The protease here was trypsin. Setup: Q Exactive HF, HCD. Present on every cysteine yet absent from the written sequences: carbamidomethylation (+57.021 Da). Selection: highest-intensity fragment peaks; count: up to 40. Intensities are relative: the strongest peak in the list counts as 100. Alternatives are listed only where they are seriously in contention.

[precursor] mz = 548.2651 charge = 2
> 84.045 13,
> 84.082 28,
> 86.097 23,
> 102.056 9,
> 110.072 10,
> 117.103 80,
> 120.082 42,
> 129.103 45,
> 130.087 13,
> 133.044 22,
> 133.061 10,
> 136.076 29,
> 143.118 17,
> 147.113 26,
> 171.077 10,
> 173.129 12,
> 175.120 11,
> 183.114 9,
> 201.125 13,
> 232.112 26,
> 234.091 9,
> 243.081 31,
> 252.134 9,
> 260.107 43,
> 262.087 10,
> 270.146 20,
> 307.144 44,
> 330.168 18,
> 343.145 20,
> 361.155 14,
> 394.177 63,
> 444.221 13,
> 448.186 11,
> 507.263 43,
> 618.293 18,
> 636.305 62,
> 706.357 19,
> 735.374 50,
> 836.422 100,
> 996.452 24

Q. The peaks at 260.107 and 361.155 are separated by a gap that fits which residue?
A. The gap is 101.048, which matches threonine (T), residue mass 101.048.

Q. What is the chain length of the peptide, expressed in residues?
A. 9 residues in total.

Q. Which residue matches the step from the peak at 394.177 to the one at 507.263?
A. Observed 113.086, residue mass 113.084, matched to leucine or isoleucine (L/I).

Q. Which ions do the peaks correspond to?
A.
147.113	y1
307.144	y2
394.177	y3
507.263	y4
636.305	y5
735.374	y6
836.422	y7
996.452	y8
260.107	b2
361.155	b3
129.103	y1-H2O
130.087	y1-NH3
618.293	y5-H2O
343.145	b3-H2O
232.112	a2
173.129	internal TV-CO
183.114	internal TV-H2O
201.125	internal TV
234.091	internal CT-CO
262.087	internal CT
330.168	internal TVE
84.045	imm E-H2O
84.082	imm K-NH3
86.097	imm L/I
102.056	imm E
133.044	imm C(cam)

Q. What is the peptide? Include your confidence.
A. VCTVELSCK
ID confidence: 0.99
Alternative assignments: nothing close

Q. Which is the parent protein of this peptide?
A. SMB domain-containing protein (A0A452QQM7, Ursus americanus), residues 62 to 70; number of other genes with the same peptide: 1.